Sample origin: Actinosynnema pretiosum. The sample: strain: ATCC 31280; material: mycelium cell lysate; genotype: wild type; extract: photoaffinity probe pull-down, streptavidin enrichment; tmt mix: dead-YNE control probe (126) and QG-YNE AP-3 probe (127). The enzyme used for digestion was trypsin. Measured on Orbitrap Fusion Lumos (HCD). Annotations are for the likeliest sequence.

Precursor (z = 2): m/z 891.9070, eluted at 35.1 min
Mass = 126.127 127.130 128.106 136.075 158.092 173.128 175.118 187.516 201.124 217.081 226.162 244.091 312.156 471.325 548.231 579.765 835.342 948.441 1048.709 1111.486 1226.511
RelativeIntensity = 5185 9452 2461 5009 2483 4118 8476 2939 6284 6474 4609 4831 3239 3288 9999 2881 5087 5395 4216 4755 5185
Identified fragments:
* 175.118 = y1 +R
* 548.231 = y4 +EED
* 835.342 = y7 +TAD
* 948.441 = y8 +L
* 1111.486 = y9 +Y
* 1226.511 = y10 +D
* 201.124 = b2 +VT
* 158.092 = y1-17
* 173.128 = a2
* 217.081 = int. TD
* 244.091 = int. DQ
* 136.075 = immonium Y
Interpretation: VTDQIDYLTADEEDR (99%)
Modified residues: none; Elemental formula: C74H115N19O32; Intensity explained: 64%; From protein: DNA-directed RNA polymerase subunit beta (rpoB, A0AA45R225); Position in protein: 508-522; Precursor neutral mass: 1781.799 Da; Stretches of unproven order: V1-T2, D3-I5, T9-D11, E12-D14